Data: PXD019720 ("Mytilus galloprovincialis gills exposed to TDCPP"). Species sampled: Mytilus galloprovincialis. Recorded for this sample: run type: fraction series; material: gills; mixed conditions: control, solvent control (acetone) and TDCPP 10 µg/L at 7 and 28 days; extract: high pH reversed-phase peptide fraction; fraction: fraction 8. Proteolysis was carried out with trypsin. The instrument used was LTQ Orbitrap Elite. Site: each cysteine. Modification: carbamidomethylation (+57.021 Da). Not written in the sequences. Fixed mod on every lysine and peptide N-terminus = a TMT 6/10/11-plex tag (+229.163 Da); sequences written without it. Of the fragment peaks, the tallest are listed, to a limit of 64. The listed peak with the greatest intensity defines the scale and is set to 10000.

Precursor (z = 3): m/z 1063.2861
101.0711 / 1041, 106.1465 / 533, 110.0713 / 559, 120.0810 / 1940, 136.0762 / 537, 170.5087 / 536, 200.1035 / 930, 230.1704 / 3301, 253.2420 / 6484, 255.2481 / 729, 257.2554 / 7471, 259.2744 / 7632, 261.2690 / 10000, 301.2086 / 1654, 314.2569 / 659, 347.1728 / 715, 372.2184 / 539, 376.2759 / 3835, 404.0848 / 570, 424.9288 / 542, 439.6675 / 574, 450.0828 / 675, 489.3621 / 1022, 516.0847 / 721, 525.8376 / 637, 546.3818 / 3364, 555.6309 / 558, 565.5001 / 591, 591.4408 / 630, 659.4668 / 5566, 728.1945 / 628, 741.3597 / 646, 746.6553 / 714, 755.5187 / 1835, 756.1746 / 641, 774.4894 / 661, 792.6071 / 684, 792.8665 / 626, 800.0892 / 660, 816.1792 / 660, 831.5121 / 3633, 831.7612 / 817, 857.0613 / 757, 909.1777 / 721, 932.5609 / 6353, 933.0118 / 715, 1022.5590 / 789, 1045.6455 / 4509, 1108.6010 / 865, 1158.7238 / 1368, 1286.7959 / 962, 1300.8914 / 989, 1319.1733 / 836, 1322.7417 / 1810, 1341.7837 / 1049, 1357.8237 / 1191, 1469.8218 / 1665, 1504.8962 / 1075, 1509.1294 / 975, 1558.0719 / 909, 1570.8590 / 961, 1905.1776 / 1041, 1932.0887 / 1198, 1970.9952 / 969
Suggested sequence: APKPGSYYFTIFAQLLTGDIGIK, probability 99%
Mods: only the fixed ones; Formula: C144[13C]12H242N29[15N]3O38; Calculated mass: 3186.8301 Da; Intensity explained: 46%; Backbone bonds with an ion: 17 of 22; Organism: Mytilus galloprovincialis; Neutral mass: 3186.836 Da; Order taken from the database: P2-K3, P4-Y8
Ions assigned: y1 at 376.2759, y2 at 489.3621, y3 at 546.3818, y4 at 659.4668, y5 at 774.4894, y6 at 831.5121, y7 at 932.5609, y8 at 1045.6455, y9 at 1158.7238, y10 at 1286.7959, y11 at 1357.8237, y12 at 1504.8962, b1 at 301.2086, b3 at 755.5187, b8 at 1322.7417, b9 at 1469.8218, b10 at 1570.8590, internal-AQ at 200.1035, internal-FAQ at 347.1728, imm(Q) at 101.0711, imm(F) at 120.0810, imm(Y) at 136.0762, tag ion at 230.1704